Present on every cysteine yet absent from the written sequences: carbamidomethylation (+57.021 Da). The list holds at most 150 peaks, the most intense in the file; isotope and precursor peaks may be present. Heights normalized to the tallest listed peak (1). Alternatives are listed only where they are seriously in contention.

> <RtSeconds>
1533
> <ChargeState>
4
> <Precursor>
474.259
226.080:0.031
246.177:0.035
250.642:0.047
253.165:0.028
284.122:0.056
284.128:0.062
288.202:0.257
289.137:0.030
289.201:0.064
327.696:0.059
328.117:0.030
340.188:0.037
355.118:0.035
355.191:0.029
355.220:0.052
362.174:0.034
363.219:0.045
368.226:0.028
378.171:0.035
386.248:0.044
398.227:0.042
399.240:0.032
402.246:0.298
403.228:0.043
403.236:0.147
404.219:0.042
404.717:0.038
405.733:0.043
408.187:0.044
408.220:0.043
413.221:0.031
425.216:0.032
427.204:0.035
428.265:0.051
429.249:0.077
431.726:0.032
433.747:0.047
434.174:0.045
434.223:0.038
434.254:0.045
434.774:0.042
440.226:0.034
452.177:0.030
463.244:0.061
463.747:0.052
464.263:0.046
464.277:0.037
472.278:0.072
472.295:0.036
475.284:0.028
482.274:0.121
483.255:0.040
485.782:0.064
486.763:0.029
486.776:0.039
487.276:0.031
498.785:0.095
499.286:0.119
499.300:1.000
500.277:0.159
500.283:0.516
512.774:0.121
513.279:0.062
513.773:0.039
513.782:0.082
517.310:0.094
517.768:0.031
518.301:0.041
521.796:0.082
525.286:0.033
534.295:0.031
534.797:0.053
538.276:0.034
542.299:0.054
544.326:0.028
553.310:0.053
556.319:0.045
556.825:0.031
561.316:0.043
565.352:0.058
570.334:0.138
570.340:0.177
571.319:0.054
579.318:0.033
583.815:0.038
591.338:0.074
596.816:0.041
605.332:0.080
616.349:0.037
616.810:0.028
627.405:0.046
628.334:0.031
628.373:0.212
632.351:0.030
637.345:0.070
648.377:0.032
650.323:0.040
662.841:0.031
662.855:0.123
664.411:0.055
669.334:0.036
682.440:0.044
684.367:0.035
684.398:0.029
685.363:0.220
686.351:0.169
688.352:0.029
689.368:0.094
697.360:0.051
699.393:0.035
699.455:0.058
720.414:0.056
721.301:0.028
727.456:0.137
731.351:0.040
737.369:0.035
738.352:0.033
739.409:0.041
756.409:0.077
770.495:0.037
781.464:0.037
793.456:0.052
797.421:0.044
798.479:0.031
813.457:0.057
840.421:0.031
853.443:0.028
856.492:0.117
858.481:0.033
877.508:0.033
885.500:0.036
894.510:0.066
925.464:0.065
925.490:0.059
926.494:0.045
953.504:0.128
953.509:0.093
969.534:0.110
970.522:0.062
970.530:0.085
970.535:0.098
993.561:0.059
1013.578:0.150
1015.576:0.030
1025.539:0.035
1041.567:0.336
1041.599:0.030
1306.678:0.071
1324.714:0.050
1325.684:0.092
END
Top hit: IRTEKVENAPADAPNIR
P(correct): 0.99
Modifications: none; Chemical formula: C80H136N26O27; Calculated mass: 1893.0068 Da; Share of listed intensity explained: 44%; Backbone bonds with an ion: 12 of 16; Source protein: DUF4377 domain-containing protein (D1632_13640, A0A3M7LC77); Residues: 43-59; Species: Chryseobacterium nematophagum; Precursor neutral mass: 1893.007 Da; Residues whose order the peaks leave open: I1-E4, I16-R17
Interpreted peaks:
250.642  b(4)^2
253.165  b(2)-NH3
284.122  int(PAD)
288.202  y(2)
355.220  b(6)-H2O^2
402.246  y(3)
482.274  b(4)-H2O
483.255  b(4)-NH3
499.300  y(4)
500.283  b(4)
512.774  b(9)-NH3^2
513.279  b(9)-NH3^2+i
553.310  y(5)-NH3
570.334  y(5)
596.816  b(11)-NH3^2
605.332  b(11)^2
628.373  b(5)
662.855  b(12)^2
685.363  y(6)
689.368  b(13)-H2O^2
699.455  a(6)
727.456  b(6)
756.409  y(7)
853.443  y(8)
856.492  b(7)
953.504  b(8)-NH3
970.522  b(8)
1013.578  a(9)
1041.567  b(9)
1306.678  b(12)-H2O

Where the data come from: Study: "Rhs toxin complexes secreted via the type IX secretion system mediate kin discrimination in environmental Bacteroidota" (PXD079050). The sample comes from Chryseobacterium nematophagum. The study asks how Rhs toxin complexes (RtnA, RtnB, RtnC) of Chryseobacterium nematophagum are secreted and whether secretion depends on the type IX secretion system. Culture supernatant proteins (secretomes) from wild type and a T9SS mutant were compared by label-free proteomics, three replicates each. Experimental condition: material: culture supernatant (secreted proteins); genotype: wild type; time: overnight culture; extract: TCA precipitation. Peptides were generated by digestion with trypsin. Data acquired on timsTOF HT.